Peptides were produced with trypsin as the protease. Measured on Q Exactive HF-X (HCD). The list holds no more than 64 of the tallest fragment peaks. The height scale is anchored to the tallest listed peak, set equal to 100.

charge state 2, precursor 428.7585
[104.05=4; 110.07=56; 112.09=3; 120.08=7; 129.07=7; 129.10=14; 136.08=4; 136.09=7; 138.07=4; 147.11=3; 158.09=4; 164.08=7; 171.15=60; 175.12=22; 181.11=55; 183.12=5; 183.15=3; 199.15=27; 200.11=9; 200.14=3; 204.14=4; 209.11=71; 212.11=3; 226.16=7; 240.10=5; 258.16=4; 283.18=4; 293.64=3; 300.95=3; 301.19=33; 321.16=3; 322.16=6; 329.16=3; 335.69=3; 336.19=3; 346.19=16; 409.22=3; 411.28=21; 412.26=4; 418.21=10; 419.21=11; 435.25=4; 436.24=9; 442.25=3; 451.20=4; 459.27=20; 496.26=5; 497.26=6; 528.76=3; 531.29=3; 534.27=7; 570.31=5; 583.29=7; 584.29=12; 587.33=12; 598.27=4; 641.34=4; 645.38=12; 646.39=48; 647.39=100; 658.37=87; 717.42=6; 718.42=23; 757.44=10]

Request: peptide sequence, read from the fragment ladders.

A precursor at m/z 428.7585 with charge 2+ means a neutral mass of 855.502 Da.

y ladder from the C-terminus, baseline water + proton = 19.018:
y1 175.12: +156.10 = R
y3 346.19: +171.07 = a gap that fits G + N (order open)
y4 459.27: +113.08 = L/I
y5 587.33: +128.06 = Q
y6 658.37: +71.04 = A
y7 757.44: +99.07 = V
From the end of the y ladder to the whole peptide (MH+): 99.07 = V

That gives VVAQL(171.07 Da)R; these steps do not settle the rest. Each L may be isoleucine.

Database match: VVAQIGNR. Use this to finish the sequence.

171.07: GN, 171.064 by calculation
Peptide mass: 855.493 Da (calculated).

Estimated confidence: 99%
Peak labels: 112.09: imm. R-NH3; 158.09: y1-NH3; 171.15: a2; 175.12: y1; 199.15: b2; 329.16: y3-NH3; 346.19: y3; 412.26: int. VAQI; 442.25: y4-NH3; 459.27: y4; 570.31: y5-NH3; 587.33: y5; 641.34: y6-NH3; 658.37: y6; 757.44: y7